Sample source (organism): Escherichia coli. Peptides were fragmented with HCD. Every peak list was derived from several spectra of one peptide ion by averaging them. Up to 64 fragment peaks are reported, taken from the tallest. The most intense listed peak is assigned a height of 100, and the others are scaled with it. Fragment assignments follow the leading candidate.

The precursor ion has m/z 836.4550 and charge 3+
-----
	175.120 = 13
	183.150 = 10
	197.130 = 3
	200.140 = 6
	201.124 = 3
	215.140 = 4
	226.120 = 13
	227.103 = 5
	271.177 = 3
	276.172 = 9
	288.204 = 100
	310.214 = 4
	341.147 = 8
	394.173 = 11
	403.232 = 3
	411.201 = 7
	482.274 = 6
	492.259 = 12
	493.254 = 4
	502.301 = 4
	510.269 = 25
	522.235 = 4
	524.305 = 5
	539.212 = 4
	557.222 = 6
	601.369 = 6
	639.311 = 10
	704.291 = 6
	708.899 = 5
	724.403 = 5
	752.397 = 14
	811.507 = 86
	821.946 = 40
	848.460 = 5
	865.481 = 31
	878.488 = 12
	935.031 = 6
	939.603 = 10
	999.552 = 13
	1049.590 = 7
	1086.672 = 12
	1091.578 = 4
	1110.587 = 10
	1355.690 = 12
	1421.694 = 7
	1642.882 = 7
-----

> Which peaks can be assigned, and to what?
{"y1": 175.120, "int(PE)": 227.103, "y2-NH3": 271.177, "int(FK)": 276.172, "y2": 288.204, "int(PIV)": 310.214, "int(PEN)": 341.147, "b4-NH3": 394.173, "y3": 403.232, "b4": 411.201, "a5": 482.274, "b5-H2O": 492.259, "b5-H2O isotope": 493.254, "y4": 502.301, "b5": 510.269, "int(PIVVD)": 524.305, "int(PENSE)": 557.222, "y5": 601.369, "b6": 639.311, "int(PENSEF)": 704.291, "y12++": 708.899, "a7": 724.403, "b7": 752.397, "y7": 811.507, "y14++": 821.946, "b8-NH3": 848.460, "b8": 865.481, "y15++": 878.488, "y16++": 935.031, "y8": 939.603, "y17++": 999.552, "y9": 1086.672, "b10": 1091.578, "b20++": 1110.587, "b13": 1421.694, "y14": 1642.882}

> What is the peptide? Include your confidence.
1. Q(-17.03)GNKVELLPENSEFKPIVVDLR | 99%

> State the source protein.
LexA repressor (lexA, P0A7C2), residues 161 to 182.

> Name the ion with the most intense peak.
m/z 288.204 is due to y2, that is, the last 2 residues (LR), charge 1+.

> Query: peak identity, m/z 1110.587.
Ion: b20++. m/z: 1110.587. Corresponds to the first 20 residues (QGNKVELLPENSEFKPIVVD), charge 2+.

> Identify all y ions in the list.
y1, y2, y3, y4, y5, y7, y8, y9, y12, y14, y15, y16 and y17.